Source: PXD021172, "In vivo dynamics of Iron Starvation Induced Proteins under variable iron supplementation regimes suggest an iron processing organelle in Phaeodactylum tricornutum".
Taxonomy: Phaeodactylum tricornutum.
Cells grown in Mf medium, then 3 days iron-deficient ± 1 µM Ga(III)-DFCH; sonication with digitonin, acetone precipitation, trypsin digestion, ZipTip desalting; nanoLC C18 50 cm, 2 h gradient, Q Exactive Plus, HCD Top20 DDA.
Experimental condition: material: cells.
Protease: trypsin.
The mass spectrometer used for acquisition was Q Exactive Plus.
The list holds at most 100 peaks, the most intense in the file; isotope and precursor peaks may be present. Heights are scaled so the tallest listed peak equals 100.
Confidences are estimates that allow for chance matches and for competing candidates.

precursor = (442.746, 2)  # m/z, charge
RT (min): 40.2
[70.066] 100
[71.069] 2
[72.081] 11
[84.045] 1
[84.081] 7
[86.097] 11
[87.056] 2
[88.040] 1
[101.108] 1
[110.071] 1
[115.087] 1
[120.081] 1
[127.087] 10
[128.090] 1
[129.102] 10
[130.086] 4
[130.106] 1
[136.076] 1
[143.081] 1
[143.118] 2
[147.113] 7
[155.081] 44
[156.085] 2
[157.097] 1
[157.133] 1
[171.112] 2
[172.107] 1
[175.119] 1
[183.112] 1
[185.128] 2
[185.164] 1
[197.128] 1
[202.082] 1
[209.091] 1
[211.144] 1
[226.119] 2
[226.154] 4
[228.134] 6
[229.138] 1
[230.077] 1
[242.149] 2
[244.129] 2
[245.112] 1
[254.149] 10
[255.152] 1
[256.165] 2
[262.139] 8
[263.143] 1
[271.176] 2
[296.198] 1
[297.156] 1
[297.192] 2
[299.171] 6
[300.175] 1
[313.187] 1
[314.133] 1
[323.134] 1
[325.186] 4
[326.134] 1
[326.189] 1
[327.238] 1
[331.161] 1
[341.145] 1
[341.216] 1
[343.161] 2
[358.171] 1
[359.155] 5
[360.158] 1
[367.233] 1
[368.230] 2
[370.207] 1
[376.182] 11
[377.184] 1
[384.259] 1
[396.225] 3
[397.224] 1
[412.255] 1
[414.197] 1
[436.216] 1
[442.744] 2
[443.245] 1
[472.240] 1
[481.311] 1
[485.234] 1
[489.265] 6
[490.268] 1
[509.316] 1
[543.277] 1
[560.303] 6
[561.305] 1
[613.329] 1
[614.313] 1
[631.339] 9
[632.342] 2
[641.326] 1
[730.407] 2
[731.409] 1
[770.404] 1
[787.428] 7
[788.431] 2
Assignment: PGVAALNDK 99%
PTMs: none
Molecular formula: C38H65N11O13
Taxon: Phaeodactylum tricornutum
Cleavage: one end was not made by the enzyme
Residues whose order the peaks leave open: none
Annotated peaks: 147.113 y1, 262.139 y2, 376.182 y3, 489.265 y4, 560.303 y5, 631.339 y6, 730.407 y7, 787.428 y8, 155.081 b2, 254.149 b3, 325.186 b4, 396.225 b5, 129.102 y1-H2O, 130.086 y1-NH3, 244.129 y2-H2O, 245.112 y2-NH3, 358.171 y3-H2O, 359.155 y3-NH3, 472.240 y4-NH3, 543.277 y5-NH3, 613.329 y6-H2O, 614.313 y6-NH3, 770.404 y8-NH3, 127.087 a2, 226.154 a3, 297.192 a4, 368.230 a5, 442.744 p²⁺, 115.087 internal-AA-CO, 143.081 internal-AA, 143.118 internal-VA-CO, 157.097 internal-GV, 157.133 internal-AL-CO, 171.112 internal-VA, 185.128 internal-AL, 202.082 internal-ND-CO, 228.134 internal-LN, 230.077 internal-ND, 242.149 internal-VAA, 256.165 internal-AAL, 299.171 internal-ALN, 343.161 internal-LND, 370.207 internal-AALN, 414.197 internal-ALND, 70.066 Imm-P, 72.081 Imm-V, 84.081 Imm-K-NH3, 86.097 Imm-L/I, 87.056 Imm-N, 88.040 Imm-D, 101.108 Imm-K, 71.069 Imm-P+i, 128.090 a2+i, 130.106 y1-H2O+i, 156.085 b2+i, 229.138 internal-LN+i, 255.152 b3+i, 263.143 y2+i, 300.175 internal-ALN+i, 326.189 b4+i, 360.158 y3-NH3+i, 377.184 y3+i, 443.245 p²⁺+i, 490.268 y4+i, 561.305 y5+i, 632.342 y6+i, 731.409 y7+i, 788.431 y8+i